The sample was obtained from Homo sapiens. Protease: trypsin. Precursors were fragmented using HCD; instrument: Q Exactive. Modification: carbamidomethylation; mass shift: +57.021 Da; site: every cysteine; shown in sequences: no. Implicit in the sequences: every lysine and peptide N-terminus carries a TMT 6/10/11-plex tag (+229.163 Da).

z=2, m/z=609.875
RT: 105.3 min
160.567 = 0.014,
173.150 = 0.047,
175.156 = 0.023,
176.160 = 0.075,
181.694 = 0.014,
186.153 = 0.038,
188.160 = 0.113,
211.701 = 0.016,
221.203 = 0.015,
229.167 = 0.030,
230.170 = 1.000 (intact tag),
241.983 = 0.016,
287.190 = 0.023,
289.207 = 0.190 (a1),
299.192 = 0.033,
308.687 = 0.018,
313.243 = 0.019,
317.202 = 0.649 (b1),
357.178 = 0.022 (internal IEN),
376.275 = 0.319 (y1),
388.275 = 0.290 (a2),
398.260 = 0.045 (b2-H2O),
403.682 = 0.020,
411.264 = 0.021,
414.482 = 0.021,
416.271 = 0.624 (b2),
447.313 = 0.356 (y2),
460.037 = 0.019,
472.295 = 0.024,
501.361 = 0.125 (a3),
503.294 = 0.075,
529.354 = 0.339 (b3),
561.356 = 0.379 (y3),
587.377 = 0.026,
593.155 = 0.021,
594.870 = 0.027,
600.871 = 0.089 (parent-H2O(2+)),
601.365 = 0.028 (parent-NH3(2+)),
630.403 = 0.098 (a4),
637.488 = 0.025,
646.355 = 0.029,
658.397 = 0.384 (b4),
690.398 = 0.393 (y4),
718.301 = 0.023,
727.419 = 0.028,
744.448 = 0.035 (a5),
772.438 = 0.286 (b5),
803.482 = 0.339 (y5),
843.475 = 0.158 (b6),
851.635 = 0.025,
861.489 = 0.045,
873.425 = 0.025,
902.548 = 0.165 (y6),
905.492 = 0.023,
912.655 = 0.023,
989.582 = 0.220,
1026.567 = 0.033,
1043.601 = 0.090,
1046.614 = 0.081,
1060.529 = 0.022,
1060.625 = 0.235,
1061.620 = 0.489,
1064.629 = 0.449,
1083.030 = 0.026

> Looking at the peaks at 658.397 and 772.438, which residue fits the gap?
Measured gap 114.041 versus residue mass 114.043: a match to asparagine (N).

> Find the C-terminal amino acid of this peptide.
Lysine (K).

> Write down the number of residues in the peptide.
7 amino acid residues.

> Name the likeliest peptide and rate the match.
SVIENAK (very likely, 95%)

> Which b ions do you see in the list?
b1, b2, b3, b4, b5 and b6.

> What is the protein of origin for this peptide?
MICOS complex subunit MIC60 (IMMT, Q16891), residues 307 to 313; number of other genes with the same peptide: 1.

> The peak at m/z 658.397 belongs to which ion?
It is b4 at m/z 658.397: the first 4 residues (SVIE), charge 1+.